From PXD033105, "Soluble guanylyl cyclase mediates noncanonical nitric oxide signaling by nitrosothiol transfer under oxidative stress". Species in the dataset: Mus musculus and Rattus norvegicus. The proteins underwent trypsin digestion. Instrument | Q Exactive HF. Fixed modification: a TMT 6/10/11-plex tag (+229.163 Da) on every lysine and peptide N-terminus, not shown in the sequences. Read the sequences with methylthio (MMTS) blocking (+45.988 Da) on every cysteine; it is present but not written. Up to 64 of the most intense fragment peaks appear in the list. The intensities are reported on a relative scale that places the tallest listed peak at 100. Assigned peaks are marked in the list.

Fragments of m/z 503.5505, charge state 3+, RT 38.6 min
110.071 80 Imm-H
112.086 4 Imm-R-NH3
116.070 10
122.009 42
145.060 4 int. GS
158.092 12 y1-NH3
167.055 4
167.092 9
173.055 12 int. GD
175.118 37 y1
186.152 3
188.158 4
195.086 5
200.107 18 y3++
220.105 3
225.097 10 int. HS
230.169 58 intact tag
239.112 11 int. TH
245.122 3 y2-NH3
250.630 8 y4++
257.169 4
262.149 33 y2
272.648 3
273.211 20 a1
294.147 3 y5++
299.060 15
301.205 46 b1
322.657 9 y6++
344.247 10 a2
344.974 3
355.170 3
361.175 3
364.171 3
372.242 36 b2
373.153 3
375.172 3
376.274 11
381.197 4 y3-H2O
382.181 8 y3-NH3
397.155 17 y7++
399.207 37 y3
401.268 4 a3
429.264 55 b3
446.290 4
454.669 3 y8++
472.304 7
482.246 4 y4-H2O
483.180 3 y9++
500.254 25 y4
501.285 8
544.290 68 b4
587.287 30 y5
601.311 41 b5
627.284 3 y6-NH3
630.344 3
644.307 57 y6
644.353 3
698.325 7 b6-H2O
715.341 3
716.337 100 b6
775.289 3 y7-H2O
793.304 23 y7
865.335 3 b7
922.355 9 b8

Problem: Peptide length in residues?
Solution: A total of 13 residues.

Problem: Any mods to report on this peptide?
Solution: No modification to report.

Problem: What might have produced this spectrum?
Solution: AAGDGDCGSTHSR (prob. 99%)

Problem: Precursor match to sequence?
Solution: Against the calculated m/z of 503.5522, the error is -3.3 ppm.